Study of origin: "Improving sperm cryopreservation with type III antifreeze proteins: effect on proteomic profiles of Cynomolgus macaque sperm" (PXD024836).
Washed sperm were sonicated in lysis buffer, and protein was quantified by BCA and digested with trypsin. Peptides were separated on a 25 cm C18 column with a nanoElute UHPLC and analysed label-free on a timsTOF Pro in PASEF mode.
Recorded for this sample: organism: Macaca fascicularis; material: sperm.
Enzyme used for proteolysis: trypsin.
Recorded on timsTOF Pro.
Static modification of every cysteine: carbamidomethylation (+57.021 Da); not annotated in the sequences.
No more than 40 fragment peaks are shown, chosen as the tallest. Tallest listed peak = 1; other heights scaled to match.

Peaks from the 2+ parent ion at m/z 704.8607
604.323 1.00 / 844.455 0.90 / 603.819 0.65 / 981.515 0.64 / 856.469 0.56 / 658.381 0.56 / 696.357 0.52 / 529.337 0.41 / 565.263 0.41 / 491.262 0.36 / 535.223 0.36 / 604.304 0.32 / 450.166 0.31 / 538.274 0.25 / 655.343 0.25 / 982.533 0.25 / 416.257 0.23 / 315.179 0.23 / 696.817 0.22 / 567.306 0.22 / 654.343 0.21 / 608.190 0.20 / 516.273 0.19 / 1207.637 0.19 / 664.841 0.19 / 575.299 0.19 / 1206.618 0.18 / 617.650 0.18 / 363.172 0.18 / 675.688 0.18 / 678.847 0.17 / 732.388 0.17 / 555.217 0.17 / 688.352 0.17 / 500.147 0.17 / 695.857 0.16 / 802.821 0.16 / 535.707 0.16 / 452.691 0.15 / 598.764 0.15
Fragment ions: 363.172 -> GPAH internal, 416.257 -> y3, 491.262 -> y7 2+, 529.337 -> y4, 565.263 -> b6, 575.299 -> y9 2+, 603.819 -> y10 2+, 654.343 -> y11 2+, 658.381 -> y5, 695.857 -> prec-H2O 2+, 696.357 -> prec-NH3 2+, 844.455 -> y6, 981.515 -> y7, 1206.618 -> y10
Rank 1: TTGPAHWELLQR
Reliability: 0.99
Theoretical neutral mass: 1407.7259 Da
Error: -13.5 ppm
Precursor neutral mass: 1407.707 Da
Peptide ends: one end was not made by the enzyme